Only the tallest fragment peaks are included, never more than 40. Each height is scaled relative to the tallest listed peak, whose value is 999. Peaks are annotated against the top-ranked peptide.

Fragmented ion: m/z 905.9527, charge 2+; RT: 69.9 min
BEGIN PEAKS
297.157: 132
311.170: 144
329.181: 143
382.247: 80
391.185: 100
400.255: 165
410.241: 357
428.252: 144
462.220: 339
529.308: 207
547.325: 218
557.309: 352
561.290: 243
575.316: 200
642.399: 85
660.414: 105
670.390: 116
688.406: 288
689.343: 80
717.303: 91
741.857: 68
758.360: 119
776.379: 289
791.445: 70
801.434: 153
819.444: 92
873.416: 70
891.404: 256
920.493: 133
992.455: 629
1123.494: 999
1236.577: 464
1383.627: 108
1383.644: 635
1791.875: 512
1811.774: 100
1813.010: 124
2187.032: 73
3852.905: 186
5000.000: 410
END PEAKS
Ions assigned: 391.185 -> y3; 462.220 -> y4; 561.290 -> y5; 689.343 -> y6; 776.379 -> y7; 891.404 -> y8; 992.455 -> y9; 1123.494 -> y10; 1236.577 -> y11; 1383.644 -> y12; 741.857 -> y13^2; 329.181 -> b4; 428.252 -> b5; 575.316 -> b6; 688.406 -> b7; 819.444 -> b8; 920.493 -> b9; 758.360 -> y7-H2O; 311.170 -> b4-H2O; 410.241 -> b5-H2O; 557.309 -> b6-H2O; 670.390 -> b7-H2O; 801.434 -> b8-H2O; 400.255 -> a5; 547.325 -> a6; 791.445 -> a8
Candidate peptides:
1. GIGTVFLMTDSQVADEK	0.99
PTMs: none | Calculated monoisotopic mass: 1809.8819 Da | Precursor error: +5.0 ppm | Intensity explained: 75% | Backbone bonds with an ion: 11 of 16 | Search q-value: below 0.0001 | Order not shown by the fragments: G1-T4, D15-K17

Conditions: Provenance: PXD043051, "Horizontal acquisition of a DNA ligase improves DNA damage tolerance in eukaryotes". The sample was sourced from Adineta vaga. Conditions of this sample: material: whole animal soluble protein extract. The protease here was trypsin. Analysis was carried out on timsTOF Pro.